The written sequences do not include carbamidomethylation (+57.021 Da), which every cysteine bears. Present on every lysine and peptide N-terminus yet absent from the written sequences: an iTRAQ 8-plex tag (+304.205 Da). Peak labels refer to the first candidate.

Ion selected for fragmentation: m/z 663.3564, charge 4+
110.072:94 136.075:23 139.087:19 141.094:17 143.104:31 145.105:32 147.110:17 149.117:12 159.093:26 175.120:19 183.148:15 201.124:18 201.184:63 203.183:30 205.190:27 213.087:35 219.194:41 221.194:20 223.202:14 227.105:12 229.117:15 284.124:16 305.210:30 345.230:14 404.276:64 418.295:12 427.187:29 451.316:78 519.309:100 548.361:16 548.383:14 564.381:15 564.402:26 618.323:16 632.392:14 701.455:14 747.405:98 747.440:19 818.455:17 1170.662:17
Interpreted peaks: 110.072 = immonium H | 159.093 = immonium W | 201.124 = int DI-CO | 213.087 = int PD | 229.117 = int DI | 284.124 = int DAP | 305.210 = intact tag | 404.276 = b1+ | 451.316 = y1+ | 519.309 = b2+ | 564.402 = y2+ | 632.392 = b3+ | 701.455 = y3+ | 747.405 = b4+ | 818.455 = b5+ | 1170.662 = y7+
Possible sequences:
1. VDIDAPDVDVHGPEWHLK 99%
Mods: only the fixed ones | Monoisotopic mass: 2649.4012 Da | Intensity explained: 56% | Bonds covered: 9 of 17 | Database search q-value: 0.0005 | Protein match: AHNAK nucleoprotein (AHNAK, A0ABI8ARF9) | Protein's organism: Felis catus | Precursor neutral mass: 2649.396 Da | Order not fixed by the main ion series: P6-H11, G12-W15

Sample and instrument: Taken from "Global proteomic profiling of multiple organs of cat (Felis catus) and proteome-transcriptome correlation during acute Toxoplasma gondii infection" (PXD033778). The sample under study is from Felis catus. Sample conditions: time: 7 days post-infection. Enzymatic digestion was performed using trypsin. The mass spectrometer used for acquisition was TripleTOF 5600.